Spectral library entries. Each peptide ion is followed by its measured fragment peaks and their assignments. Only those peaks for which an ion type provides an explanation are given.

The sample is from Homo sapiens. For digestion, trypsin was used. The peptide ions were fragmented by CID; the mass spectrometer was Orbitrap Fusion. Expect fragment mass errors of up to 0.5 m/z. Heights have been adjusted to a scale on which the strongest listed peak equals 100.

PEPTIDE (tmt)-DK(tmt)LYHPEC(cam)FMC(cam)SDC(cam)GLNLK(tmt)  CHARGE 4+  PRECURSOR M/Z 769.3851
[376.36, 27](y1)  [377.29, 5](y1+i)  [489.37, 20](y2)  [490.42, 4](y2+i)  [558.71, 11](b5^2)  [586.37, 12](y3-17)
[603.50, 38](y3)  [604.61, 12](y3+i)  [647.72, 10](b11^3)  [714.87, 34](b13^3)  [716.44, 6](y4)  [751.47, 9](b8^2)
[787.36, 49](y11^2 or b15^3)  [815.68, 36](b3)  [824.98, 97](b9^2 or b16^3)  [863.03, 89](b17^3)  [900.83, 100](b18^3)  [980.53, 6](y14^2)
[1071.40, 14](b13^2)  [1180.26, 7](b15^2)
Match probability: 99%

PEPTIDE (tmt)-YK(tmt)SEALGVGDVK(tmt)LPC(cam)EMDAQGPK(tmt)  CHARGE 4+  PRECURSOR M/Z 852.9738
[376.32, 16](y1)  [473.40, 24](y2)  [483.91, 26](b4^2)  [519.59, 26](b5^2)  [530.41, 40](y3)  [576.10, 34](b6^2)
[604.59, 60](b7^2)  [645.87, 36](b12^3)  [654.11, 35](b8^2)  [658.44, 13](y4)  [682.41, 11](b9^2)  [683.61, 68](b13^3)
[729.44, 46](y5)  [730.30, 25](y5+i)  [740.09, 75](b10^2)  [769.24, 11](b15^3)  [789.61, 26](b11^2)  [812.29, 35](b16^3)
[844.40, 19](y6)  [894.45, 100](b18^3)  [916.39, 13](y12^2)  [918.00, 41](b19^3)  [960.66, 72](b20^3)  [966.50, 37](b4 or y13^2)
[968.07, 23](b12^2)  [979.65, 29](b21^3)  [1025.01, 42](b13^2)  [1052.22, 41](y15^2)  [1101.54, 13](y16^2)  [1130.57, 24](y17^2)
[1222.03, 10](y19^2)  [1361.49, 22](y10)  [1362.55, 16](y10+i)
Match probability: 99%

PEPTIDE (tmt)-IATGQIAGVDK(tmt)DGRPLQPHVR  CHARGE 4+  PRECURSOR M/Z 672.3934
[508.31, 4](y4)  [511.67, 18](y11^3)  [515.50, 4](b3)  [530.81, 100](y9^2)  [614.67, 22](b14^3)  [682.33, 4](b5-18)
[700.32, 17](b5)  [782.38, 12](y20^3)  [814.89, 98](b12^2)  [838.44, 17](b20^3)  [846.31, 14](y7)  [847.41, 8](y7+i)
[902.50, 14](y14^2)  [921.21, 3](b14^2)
Match probability: 99%